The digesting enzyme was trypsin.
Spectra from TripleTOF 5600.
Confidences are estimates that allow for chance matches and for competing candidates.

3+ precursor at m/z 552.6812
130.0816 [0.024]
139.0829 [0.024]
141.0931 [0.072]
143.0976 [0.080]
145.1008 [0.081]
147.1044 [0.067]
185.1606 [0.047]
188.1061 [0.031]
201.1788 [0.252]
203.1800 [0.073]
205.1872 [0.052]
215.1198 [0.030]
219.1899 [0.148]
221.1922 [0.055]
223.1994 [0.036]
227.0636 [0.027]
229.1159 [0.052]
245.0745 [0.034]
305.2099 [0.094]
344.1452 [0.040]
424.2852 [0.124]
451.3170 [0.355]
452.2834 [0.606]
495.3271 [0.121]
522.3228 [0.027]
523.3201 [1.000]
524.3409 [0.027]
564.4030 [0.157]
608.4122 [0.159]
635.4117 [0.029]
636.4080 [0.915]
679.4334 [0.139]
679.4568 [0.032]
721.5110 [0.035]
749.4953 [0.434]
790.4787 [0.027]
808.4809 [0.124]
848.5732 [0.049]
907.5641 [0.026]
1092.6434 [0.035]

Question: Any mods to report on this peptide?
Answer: Yes, it is modified: an iTRAQ 8-plex tag on the N-terminus and an iTRAQ 8-plex tag on K9.

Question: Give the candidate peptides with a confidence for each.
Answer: (+304.21)-FALLVEDLK(+304.21) [high, 99%]

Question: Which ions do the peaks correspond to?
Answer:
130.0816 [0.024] n/a
139.0829 [0.024] n/a
141.0931 [0.072] n/a
143.0976 [0.080] n/a
145.1008 [0.081] n/a
147.1044 [0.067] n/a
185.1606 [0.047] n/a
188.1061 [0.031] n/a
201.1788 [0.252] n/a
203.1800 [0.073] n/a
205.1872 [0.052] n/a
215.1198 [0.030] n/a
219.1899 [0.148] n/a
221.1922 [0.055] n/a
223.1994 [0.036] n/a
227.0636 [0.027] n/a
229.1159 [0.052] n/a
245.0745 [0.034] n/a
305.2099 [0.094] n/a
344.1452 [0.040] int(VED)
424.2852 [0.124] a1+
451.3170 [0.355] y1+
452.2834 [0.606] b1+
495.3271 [0.121] a2+
522.3228 [0.027] n/a
523.3201 [1.000] b2+
524.3409 [0.027] n/a
564.4030 [0.157] y2+
608.4122 [0.159] a3+
635.4117 [0.029] n/a
636.4080 [0.915] b3+
679.4334 [0.139] y3+
679.4568 [0.032] n/a
721.5110 [0.035] n/a
749.4953 [0.434] b4+
790.4787 [0.027] y4-H2O+
808.4809 [0.124] y4+
848.5732 [0.049] b5+
907.5641 [0.026] n/a
1092.6434 [0.035] b7+